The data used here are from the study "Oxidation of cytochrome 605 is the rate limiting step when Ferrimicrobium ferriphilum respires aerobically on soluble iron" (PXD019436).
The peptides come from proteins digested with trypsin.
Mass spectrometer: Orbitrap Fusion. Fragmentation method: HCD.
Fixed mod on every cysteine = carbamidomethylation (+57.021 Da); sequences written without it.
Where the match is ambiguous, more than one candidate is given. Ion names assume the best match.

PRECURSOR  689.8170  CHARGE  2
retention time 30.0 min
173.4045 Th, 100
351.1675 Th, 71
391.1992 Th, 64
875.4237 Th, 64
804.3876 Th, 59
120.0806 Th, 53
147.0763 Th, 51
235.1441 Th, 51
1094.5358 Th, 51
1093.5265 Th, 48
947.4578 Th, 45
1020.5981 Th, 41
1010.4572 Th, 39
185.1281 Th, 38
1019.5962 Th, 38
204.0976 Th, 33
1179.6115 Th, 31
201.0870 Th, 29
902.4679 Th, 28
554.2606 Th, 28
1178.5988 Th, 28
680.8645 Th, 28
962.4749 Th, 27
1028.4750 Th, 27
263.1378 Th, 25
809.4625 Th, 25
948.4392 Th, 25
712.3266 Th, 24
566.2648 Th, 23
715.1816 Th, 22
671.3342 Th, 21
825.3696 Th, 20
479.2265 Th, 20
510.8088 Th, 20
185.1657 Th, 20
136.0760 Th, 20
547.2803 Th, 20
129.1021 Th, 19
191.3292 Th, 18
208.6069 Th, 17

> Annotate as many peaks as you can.
y2+ at 147.0763; y3+ at 204.0976; y4+ at 351.1675; y5+ at 479.2265; y6+ at 566.2648; y9+ at 825.3696; b2+ at 263.1378; b3+ at 391.1992; b4+ at 554.2606; b6+ at 712.3266; b9+ at 1028.4750; b9-H2O+ at 1010.4572; a2+ at 235.1441; immonium F at 120.0806; immonium Y at 136.0760

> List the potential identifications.
YVQYGTTSQFGGA
How sure: confident, 99%

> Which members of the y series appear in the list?
y2, y3, y4, y5, y6 and y9.

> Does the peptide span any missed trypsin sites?
No.

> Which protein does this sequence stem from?
Uncharacterized protein (FEAC_00480, A0A0D8FXQ7), residues 625 to 637.

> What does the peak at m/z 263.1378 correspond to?
The peak at m/z 263.1378 is b2+: the first 2 residues (YV), charge 1+.